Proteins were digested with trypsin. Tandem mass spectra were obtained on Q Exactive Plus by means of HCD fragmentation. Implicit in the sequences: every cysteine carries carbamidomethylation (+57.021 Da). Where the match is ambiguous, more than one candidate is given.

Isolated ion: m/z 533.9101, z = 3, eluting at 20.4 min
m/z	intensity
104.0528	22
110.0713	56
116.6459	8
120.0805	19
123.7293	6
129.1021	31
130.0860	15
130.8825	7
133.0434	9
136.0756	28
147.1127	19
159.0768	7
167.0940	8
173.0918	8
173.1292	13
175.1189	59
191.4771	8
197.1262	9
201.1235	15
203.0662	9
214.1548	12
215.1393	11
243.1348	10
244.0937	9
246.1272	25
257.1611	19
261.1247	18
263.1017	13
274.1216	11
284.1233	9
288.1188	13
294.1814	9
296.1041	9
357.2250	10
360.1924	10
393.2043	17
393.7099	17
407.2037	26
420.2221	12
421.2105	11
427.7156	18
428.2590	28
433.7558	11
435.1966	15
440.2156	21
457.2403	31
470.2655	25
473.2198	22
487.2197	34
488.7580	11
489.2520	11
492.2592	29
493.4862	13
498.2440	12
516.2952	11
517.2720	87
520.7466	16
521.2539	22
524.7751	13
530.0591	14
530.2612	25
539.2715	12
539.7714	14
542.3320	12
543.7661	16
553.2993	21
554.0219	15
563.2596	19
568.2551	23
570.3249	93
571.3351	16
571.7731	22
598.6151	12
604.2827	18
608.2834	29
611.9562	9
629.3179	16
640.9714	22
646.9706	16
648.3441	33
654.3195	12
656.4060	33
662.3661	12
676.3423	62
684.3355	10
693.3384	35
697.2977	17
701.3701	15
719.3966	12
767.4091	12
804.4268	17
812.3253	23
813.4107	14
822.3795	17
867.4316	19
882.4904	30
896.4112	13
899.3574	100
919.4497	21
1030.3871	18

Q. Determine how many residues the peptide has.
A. Number of residues: 13.

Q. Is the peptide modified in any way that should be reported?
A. No, there is none to report.

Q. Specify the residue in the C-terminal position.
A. K, lysine.

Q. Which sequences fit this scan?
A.
1. KAEQLMSDENCFK - 0.99

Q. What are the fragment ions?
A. 147.1127 (y1 +K), 294.1814 (y2 +F), 568.2551 (y4 +NC), 697.2977 (y5 +E), 812.3253 (y6 +D), 899.3574 (y7 +S), 457.2403 (b4), 570.3249 (b5 +L), 701.3701 (b6 +M), 129.1021 (y1-H2O), 130.0860 (y1-NH3), 440.2156 (b4-NH3), 553.2993 (b5-NH3), 684.3355 (b6-NH3), 542.3320 (a5), 104.0528 (immonium M), 120.0805 (immonium F), 133.0434 (immonium C(cam))

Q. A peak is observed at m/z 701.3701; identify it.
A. Peak at m/z 701.3701, assigned b6: the first 6 residues (KAEQLM), charge 1+.

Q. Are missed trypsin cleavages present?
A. 1 missed, following K1.